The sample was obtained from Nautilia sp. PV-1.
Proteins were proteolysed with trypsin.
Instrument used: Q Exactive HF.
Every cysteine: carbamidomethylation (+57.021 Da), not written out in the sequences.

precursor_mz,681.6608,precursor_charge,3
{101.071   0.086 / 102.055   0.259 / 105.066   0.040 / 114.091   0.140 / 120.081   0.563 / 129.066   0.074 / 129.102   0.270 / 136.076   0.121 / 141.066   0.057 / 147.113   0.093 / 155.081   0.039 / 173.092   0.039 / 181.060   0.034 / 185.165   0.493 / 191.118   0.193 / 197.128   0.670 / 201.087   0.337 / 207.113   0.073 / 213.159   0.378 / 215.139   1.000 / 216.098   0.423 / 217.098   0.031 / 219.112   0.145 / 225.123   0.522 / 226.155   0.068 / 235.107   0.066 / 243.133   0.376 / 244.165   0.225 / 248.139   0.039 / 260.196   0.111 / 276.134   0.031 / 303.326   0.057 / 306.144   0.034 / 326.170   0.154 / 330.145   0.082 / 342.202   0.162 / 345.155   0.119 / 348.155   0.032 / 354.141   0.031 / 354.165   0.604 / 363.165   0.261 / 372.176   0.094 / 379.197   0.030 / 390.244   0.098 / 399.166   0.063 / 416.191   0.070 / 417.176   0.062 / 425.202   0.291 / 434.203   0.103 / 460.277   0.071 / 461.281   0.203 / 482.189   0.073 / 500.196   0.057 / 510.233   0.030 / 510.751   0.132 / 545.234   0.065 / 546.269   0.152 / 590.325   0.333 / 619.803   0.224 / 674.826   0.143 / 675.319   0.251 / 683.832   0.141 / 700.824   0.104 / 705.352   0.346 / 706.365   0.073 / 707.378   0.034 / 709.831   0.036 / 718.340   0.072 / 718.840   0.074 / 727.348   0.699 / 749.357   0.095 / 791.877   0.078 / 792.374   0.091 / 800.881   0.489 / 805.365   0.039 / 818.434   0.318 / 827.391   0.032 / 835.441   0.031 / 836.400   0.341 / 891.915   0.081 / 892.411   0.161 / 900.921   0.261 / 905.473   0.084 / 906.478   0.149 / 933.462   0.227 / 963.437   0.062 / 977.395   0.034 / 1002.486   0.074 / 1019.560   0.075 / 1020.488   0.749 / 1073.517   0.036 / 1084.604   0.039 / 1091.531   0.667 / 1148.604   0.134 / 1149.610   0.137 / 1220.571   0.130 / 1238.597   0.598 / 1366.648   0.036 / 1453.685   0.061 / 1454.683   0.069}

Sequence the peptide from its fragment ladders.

Converting the precursor at m/z 681.6608 (3+) to neutral mass gives 2041.961 Da.

Starting from water plus a proton (19.018), the y series reads from the C-terminus:
y1 147.113: +128.095 = K
y3 390.244: +243.131 = maybe D + K, or R + S; order not shown
y4 461.281: +71.037 = A
y5 590.325: +129.044 = E
y6 705.352: +115.027 = D
y7 818.434: +113.082 = L/I
y8 933.462: +115.028 = D
y9 1020.488: +87.026 = S
y10 1091.531: +71.043 = A
y11 1238.597: +147.066 = F
y12 1366.648: +128.051 = Q
y13 1453.685: +87.037 = S
The last y ion falls 589.28 short of MH+, which corresponds to a gap, not read here

b ions: N-terminus first, starting mass one proton (1.007):
b2 243.133: +242.126 = maybe E + L/I, or K + N; order not shown
b3 372.176: +129.043 = E
b(n) 805.365: +433.189 = a gap, not read here

Between the cleavages of b 372.176 and y 1453.685, by the precursor mass: 218.11 = maybe A + F; order not shown

What the steps support is [242.126]E[218.11]SQFASDLDEA[243.131]K; they leave the rest open. L is written for L/I.

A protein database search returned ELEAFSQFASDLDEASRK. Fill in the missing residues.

242.126 Da is EL, whose residues add up to 242.127.
218.11 Da is AF, whose residues add up to 218.106.
243.131 Da is SR, whose residues add up to 243.133.
Whole peptide: calculated 2041.959 Da, measured 2041.961.

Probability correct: 0.99
Peaks accounted for: imm. Q at 101.071, a1 at 102.055, imm. F at 120.081, y1-H2O at 129.102, y1 at 147.113, int EA-CO at 173.092, int AF-CO at 191.118, int EA at 201.087, int FS-CO at 207.113, a2 at 215.139, int SQ at 216.098, int FS-H2O at 217.098, int AF at 219.112, b2-H2O at 225.123, int FS at 235.107, b2 at 243.133, int QF-CO at 248.139, int QF at 276.134, int AFS at 306.144, int EAF-H2O at 330.145, int FSQ-H2O at 345.155, int EAF at 348.155, b3-H2O at 354.165, int FSQ at 363.165, b3 at 372.176, y3 at 390.244, b4-H2O at 425.202, int AFSQ at 434.203, y4 at 461.281, int FSQF at 510.233, y9++ at 510.751, y10++ at 546.269, y5 at 590.325, y11++ at 619.803, y12-H2O++ at 674.826, y12-NH3++ at 675.319, y12++ at 683.832, y6 at 705.352, y13-H2O++ at 718.340, y13-NH3++ at 718.840, y13++ at 727.348, y14-H2O++ at 791.877, y14-NH3++ at 792.374, y14++ at 800.881, b7 at 805.365, y7 at 818.434, y15-H2O++ at 827.391, y15++ at 836.400, y16-H2O++ at 891.915, y16-NH3++ at 892.411, y16++ at 900.921, y8 at 933.462, y9-H2O at 1002.486, y9 at 1020.488, y10-H2O at 1073.517, y10 at 1091.531, y11 at 1238.597, y12 at 1366.648, y13 at 1453.685, y13 M+1 at 1454.683